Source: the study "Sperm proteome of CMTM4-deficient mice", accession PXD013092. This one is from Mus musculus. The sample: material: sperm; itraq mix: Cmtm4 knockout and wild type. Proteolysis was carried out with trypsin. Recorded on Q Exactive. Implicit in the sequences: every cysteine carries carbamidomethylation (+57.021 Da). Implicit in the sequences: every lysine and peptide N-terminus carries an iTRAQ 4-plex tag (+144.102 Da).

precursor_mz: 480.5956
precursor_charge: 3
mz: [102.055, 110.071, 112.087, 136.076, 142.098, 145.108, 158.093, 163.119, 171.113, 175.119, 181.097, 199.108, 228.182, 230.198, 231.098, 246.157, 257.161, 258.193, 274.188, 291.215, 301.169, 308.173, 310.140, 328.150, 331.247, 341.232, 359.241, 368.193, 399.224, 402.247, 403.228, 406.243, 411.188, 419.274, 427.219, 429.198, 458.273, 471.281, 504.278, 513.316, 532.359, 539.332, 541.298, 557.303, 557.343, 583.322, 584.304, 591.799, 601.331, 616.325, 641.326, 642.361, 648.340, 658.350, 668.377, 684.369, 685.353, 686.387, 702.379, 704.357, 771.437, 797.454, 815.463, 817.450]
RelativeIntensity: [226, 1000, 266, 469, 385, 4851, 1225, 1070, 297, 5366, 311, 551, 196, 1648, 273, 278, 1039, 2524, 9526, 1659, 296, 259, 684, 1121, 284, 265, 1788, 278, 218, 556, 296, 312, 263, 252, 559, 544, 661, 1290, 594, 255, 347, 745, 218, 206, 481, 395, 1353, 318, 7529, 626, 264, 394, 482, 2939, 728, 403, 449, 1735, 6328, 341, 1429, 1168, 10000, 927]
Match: IINYRDDDK (85%)
Mods: only the fixed ones
Chemical formula: C57[13C]6H102N16[15N]2O20
Calculated monoisotopic mass: 1438.7660 Da
Share of listed intensity explained: 27%
Cleavages seen: 3 of 8
Taxon: Mus musculus
Precursor neutral mass: 1438.765 Da
Order not fixed by the main ion series: I2-D7
Peak identities: y1 (291.215), y2 (406.243), y8++ (591.799), b1 (258.193), y1-NH3 (274.188), y4-NH3++ (310.140), a1 (230.198), imm(R-NH3) (112.087), imm(Y) (136.076), whole tag (145.108)